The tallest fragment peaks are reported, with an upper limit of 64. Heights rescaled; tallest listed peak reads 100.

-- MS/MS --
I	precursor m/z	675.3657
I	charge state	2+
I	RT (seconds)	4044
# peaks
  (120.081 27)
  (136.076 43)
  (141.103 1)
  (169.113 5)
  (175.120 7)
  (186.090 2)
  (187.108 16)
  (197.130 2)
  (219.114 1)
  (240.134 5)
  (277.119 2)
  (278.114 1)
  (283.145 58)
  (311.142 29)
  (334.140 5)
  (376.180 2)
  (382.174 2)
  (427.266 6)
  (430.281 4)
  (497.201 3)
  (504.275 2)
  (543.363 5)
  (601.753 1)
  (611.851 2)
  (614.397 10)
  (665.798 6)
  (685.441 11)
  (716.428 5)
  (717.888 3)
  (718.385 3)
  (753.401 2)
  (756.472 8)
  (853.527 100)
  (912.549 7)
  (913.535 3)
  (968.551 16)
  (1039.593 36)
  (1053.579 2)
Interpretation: YFADPAAAIAALR
Probability correct: 0.99
PTMs: none
Precursor mass error: +2.2 ppm
Share of listed intensity explained: 85%
Bonds covered: 9 of 12
From protein: Putative ABC transporter peptide-binding protein BruAb2_0792 (BruAb2_0792, Q577J8)
Species: Brucella abortus
What each peak is: y9 = 853.527 | a2 = 283.145 | imm. Y = 136.076 | y11 = 1039.593 | b2 = 311.142 | imm. F = 120.081 | y10 = 968.551 | y7 = 685.441 | y6 = 614.397 | y8 = 756.472 | y1 = 175.120 | y9 2+ = 427.266 | internal FAD = 334.140 | y5 = 543.363 | internal PAA = 240.134 | y4 = 430.281 | b4 = 497.201 | b3 = 382.174 | internal FA = 219.114

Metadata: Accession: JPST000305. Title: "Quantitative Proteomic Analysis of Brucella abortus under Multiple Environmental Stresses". The sample was sourced from Brucella abortus. Recorded for this sample: strain: 104-M; material: cells. Proteins were cut into peptides with trypsin. Recorded on Q Exactive.